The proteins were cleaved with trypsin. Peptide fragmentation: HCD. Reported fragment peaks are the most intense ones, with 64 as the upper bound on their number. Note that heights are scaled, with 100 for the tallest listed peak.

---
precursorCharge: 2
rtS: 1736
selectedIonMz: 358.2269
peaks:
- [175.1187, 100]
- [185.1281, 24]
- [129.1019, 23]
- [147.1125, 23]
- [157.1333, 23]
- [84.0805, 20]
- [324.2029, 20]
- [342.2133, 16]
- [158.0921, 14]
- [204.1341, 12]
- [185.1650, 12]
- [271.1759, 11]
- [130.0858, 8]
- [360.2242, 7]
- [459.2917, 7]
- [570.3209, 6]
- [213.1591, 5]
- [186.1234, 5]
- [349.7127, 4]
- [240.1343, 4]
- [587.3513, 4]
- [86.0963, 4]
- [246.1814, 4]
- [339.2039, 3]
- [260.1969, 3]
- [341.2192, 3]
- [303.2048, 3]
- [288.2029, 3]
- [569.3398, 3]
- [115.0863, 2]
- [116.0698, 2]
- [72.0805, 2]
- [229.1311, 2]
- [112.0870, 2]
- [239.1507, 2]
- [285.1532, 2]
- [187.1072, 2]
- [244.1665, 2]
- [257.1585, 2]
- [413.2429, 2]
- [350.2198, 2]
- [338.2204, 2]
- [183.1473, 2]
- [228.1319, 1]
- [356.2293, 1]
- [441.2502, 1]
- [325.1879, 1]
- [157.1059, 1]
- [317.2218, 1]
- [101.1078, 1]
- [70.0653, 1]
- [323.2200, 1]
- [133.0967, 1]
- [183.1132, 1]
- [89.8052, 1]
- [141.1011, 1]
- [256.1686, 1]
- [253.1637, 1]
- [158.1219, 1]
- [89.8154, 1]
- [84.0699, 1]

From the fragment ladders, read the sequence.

The precursor is at m/z 358.2269, its charge is 2+, and its neutral mass is 714.439 Da.

y fragments, read from the C-terminus, starting with one water and one proton (19.018):
y1 147.1125: +128.0947 = K
y2 204.1341: +57.0216 = G
y3 303.2048: +99.0707 = V
y4 360.2242: +57.0194 = G
y5 459.2917: +99.0675 = V
y6 587.3513: +128.0596 = Q
Delta (MH+ - last y): 128.10 = K

In the b series, reading runs from the N-terminus and begins at a proton (1.007):
b2 257.1585: +256.1512 = possibly K + Q (order not shown)
b3 356.2293: +99.0708 = V
b 569.3398: +213.1105 = possibly G + R, or N + V (order not shown)
Last b ion to whole peptide (MH+, less water): 128.10 = K

matched_peptide = KQVGVGK; calculated_mass = 714.439 Da.

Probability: 99%
Ions assigned: {"72.0805": "imm. V", "84.0805": "imm. K-NH3", "101.1078": "a1", "129.1019": "y1-H2O", "130.0858": "y1-NH3", "147.1125": "y1", "186.1234": "y2-H2O", "187.1072": "y2-NH3", "204.1341": "y2", "239.1507": "b2-H2O", "240.1343": "b2-NH3", "257.1585": "b2", "285.1532": "internal QVG", "303.2048": "y3", "338.2204": "b3-H2O", "339.2039": "b3-NH3", "342.2133": "y4-H2O", "349.7127": "p-NH3++", "356.2293": "b3", "360.2242": "y4", "459.2917": "y5", "569.3398": "b6", "570.3209": "y6-NH3", "587.3513": "y6"}